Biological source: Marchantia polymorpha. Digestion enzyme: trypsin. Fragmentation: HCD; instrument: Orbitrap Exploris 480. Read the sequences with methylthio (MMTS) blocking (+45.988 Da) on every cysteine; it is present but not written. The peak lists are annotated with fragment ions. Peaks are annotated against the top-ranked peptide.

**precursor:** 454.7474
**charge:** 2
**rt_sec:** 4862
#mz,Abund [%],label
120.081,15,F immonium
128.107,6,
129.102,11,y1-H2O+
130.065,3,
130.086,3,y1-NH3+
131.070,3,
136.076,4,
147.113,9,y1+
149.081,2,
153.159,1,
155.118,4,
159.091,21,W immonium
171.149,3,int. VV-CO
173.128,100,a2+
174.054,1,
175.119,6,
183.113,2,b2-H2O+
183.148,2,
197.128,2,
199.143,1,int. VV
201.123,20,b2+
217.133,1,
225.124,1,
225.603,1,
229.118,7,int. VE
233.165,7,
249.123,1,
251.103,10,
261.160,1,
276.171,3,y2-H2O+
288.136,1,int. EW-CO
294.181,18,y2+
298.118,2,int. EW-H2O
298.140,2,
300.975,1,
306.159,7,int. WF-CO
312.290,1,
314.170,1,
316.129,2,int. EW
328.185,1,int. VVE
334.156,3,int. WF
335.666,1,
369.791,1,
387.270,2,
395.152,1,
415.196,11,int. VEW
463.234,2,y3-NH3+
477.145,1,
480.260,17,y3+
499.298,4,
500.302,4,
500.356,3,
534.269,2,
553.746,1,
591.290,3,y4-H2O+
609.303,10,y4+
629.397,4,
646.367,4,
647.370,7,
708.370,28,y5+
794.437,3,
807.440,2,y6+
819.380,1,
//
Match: TVVEWFK
Confidence in the match: 99%
Calculated monoisotopic mass: 907.4804 Da
Intensity explained: 74%
Backbone bonds with an ion: 6 of 6
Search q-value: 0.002
Observed mass: 907.480 Da
Residues the ladder does not order: none